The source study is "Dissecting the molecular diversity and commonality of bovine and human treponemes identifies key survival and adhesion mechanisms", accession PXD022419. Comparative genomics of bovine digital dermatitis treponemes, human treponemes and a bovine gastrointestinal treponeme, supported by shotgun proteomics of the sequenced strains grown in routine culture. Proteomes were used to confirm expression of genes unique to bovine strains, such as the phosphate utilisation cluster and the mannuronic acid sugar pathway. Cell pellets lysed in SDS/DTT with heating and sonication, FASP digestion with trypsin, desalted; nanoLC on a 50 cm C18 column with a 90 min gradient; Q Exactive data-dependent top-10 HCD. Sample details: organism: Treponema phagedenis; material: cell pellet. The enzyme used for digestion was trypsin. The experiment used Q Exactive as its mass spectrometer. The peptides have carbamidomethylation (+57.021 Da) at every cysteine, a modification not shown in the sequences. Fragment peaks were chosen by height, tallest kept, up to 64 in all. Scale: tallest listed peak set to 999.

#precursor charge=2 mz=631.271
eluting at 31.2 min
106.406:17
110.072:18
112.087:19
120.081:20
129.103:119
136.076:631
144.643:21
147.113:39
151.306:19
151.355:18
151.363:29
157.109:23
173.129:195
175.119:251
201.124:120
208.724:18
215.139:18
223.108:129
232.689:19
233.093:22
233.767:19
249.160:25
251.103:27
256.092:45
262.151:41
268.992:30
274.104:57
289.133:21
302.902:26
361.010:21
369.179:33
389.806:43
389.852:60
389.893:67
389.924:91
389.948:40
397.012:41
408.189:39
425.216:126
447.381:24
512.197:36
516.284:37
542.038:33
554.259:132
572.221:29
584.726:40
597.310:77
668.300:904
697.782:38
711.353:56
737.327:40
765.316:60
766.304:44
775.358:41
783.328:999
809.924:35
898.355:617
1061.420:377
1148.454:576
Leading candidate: ISYDDNEYSR
Probability correct: 99%
Mods: none
Formula: C53H76N14O22
Calculated monoisotopic mass: 1260.5259 Da
Bonds covered: 9 of 9
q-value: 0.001
Observed mass: 1260.527 Da
Termini: one end was not made by the enzyme
Order taken from the database: none
Ion assignments: 112.087 is imm(R-17) | 136.076 is imm(Y) | 157.109 is y1-18 | 173.129 is a2 | 175.119 is y1 | 201.124 is b2 | 223.108 is int(SY-28) | 233.093 is int(SY-18) | 251.103 is int(SY) | 262.151 is y2 | 408.189 is y3-17 | 425.216 is y3 | 554.259 is y4 | 668.300 is y5 | 765.316 is y6-18 | 766.304 is y6-17 | 783.328 is y6 | 898.355 is y7 | 1061.420 is y8 | 1148.454 is y9